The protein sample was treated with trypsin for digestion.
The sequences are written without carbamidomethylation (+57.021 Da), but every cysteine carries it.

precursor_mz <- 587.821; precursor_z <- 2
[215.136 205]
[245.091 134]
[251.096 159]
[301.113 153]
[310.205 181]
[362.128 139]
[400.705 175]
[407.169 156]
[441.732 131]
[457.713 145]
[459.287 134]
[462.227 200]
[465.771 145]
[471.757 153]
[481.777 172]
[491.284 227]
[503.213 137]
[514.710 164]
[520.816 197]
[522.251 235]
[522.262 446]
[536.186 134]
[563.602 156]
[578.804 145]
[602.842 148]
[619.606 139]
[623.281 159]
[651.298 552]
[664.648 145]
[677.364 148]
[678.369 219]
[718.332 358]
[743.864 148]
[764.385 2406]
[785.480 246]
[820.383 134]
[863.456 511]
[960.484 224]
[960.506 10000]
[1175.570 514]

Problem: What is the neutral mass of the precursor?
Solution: Take the m/z, subtract 1.00728, multiply what remains by 2, and you get 1173.627 Da.

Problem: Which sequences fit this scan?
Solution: TIPVLEEFAR (prob. 0.99)

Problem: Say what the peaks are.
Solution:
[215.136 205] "b2"
[245.091 134] "?"
[251.096 159] "?"
[301.113 153] "?"
[310.205 181] "?"
[362.128 139] "?"
[400.705 175] "?"
[407.169 156] "?"
[441.732 131] "?"
[457.713 145] "?"
[459.287 134] "?"
[462.227 200] "?"
[465.771 145] "?"
[471.757 153] "y8-H2O++"
[481.777 172] "?"
[491.284 227] "?"
[503.213 137] "?"
[514.710 164] "?"
[520.816 197] "?"
[522.251 235] "?"
[522.262 446] "y4"
[536.186 134] "?"
[563.602 156] "?"
[578.804 145] "?"
[602.842 148] "?"
[619.606 139] "?"
[623.281 159] "?"
[651.298 552] "y5"
[664.648 145] "?"
[677.364 148] "?"
[678.369 219] "?"
[718.332 358] "?"
[743.864 148] "?"
[764.385 2406] "y6"
[785.480 246] "?"
[820.383 134] "?"
[863.456 511] "y7"
[960.484 224] "?"
[960.506 10000] "y8"
[1175.570 514] "?"

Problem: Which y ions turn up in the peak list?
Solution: y4, y5, y6, y7 and y8.

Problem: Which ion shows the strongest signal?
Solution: The peak at m/z 960.506 is assigned to y8, which represents the last 8 residues (PVLEEFAR), charge 1+.

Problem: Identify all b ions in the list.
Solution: b2.